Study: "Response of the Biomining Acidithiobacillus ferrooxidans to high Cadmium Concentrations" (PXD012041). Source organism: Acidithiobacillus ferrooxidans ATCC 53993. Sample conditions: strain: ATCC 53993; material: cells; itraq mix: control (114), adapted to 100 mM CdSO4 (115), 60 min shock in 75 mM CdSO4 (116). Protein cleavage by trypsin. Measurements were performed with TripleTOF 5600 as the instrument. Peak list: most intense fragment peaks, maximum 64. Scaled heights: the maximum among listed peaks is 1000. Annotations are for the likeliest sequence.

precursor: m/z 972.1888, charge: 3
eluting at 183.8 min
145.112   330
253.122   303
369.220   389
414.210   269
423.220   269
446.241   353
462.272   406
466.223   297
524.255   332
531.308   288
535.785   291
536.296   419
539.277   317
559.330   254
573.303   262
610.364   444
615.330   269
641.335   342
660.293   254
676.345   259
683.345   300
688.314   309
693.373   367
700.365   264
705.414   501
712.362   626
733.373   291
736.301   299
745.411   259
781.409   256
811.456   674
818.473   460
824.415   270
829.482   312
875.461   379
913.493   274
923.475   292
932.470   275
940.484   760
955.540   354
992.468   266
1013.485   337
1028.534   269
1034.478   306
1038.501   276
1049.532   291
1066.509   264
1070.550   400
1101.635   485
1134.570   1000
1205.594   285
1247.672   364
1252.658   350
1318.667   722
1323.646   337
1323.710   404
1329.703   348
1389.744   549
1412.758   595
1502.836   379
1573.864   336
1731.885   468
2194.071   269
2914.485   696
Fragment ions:
641.335  y5
712.362  y6
811.456  y7
940.484  y8
539.277  y9++
1134.570  y10
1247.672  y11
1318.667  y12
1389.744  y13
1502.836  y14
1573.864  y15
1731.885  y17
705.414  b6
955.540  b8
535.785  b9++
1412.758  b13
923.475  y8-NH3
615.330  y11-H2O++
531.308  b4-H2O
1252.658  b11-H2O
1323.710  b12-H2O
Match: [iTRAQ4plex]-LFGSVGLHDISAALAALGHEVAHSEIR
Match confidence: very high, 99%
Also possible: none
Modifications: an iTRAQ 4-plex tag on the N-terminus
Formula: C127[13C]3H208N37[15N]O38
Share of listed intensity explained: 41%
Bond coverage: 15 of 26
Species: Acidithiobacillus ferrooxidans